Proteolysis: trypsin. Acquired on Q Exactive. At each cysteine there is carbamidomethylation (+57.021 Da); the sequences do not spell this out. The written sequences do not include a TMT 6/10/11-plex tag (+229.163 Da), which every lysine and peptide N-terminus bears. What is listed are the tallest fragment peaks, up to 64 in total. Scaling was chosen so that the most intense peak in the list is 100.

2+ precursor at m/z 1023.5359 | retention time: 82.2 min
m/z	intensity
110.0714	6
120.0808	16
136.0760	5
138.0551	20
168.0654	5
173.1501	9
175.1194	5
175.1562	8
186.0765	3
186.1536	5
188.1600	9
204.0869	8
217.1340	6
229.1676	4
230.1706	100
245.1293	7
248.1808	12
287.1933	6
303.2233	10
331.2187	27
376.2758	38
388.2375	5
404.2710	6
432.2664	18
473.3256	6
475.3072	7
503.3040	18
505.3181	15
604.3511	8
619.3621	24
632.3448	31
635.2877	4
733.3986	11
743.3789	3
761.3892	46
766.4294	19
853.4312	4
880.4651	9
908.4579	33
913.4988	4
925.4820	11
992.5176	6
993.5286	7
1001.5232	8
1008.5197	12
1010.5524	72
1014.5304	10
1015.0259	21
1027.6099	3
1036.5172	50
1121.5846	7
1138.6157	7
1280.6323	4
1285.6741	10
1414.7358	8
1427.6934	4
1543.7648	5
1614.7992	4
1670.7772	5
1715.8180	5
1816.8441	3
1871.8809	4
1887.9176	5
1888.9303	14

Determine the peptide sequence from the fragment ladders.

Precursor (2+) at m/z 1023.5359: neutral mass 2045.057 Da.

y-ion series, C-terminus onward, starting at 19.018 (water plus a proton):
y1 376.2758: +357.2580 = K(+229.16)
y2 505.3181: +129.0423 = E
y3 619.3621: +114.0440 = N
y4 766.4294: +147.0673 = F
y5 913.4988: +147.0694 = F
y6 1010.5524: +97.0536 = P
y7 1138.6157: +128.0633 = Q
y8 1285.6741: +147.0584 = F
y9 1414.7358: +129.0617 = E
y10 1543.7648: +129.0290 = E
y11 1614.7992: +71.0344 = A
MH+ - last y ion: 431.27 = a mass that would fit T + T, after taking off the terminal +229.16

Here is the b series, read from the N-terminus and starting from a proton (1.007):
b1 331.2187: +330.2114 = T with the terminal +229.16
b2 432.2664: +101.0477 = T
b3 503.3040: +71.0376 = A
b4 632.3448: +129.0408 = E
b5 761.3892: +129.0444 = E
b6 908.4579: +147.0687 = F
b7 1036.5172: +128.0593 = Q
b9 1280.6323: +244.1151 = a gap consistent with F + P, or L/I + M
b10 1427.6934: +147.0611 = F
b12 1670.7772: +243.0838 = a gap consistent with D + Q, or E + N, or G + W
MH+ minus water minus the last b ion: 357.28 = K(+229.16)

The spectrum is assigned to TTAEEFQPFFNEK, calculated mass 2045.051 Da.

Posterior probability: 99%
Matched peaks: 230.1706 whole tag; 1010.5524 y6; 1036.5172 b7; 761.3892 b5; 376.2758 y1; 908.4579 b6; 632.3448 b4; 331.2187 b1; 619.3621 y3; 1015.0259 prec-NH3++; 766.4294 y4; 432.2664 b2; 503.3040 b3; 120.0808 immonium F; 505.3181 y2; 1008.5197 a7; 733.3986 a5; 303.2233 a1; 1014.5304 prec-H2O++; 1285.6741 y8; 880.4651 a6; 604.3511 a4; 1414.7358 y9; 475.3072 a3; 1138.6157 y7; 1121.5846 y7-NH3; 245.1293 int. PF; 993.5286 y6-NH3; 217.1340 int. PF-CO; 404.2710 a2; 1543.7648 y10; 1670.7772 b12; 1280.6323 b9; 913.4988 y5; 1614.7992 y11; 1427.6934 b10; 635.2877 int. PFFNE; 743.3789 b5-H2O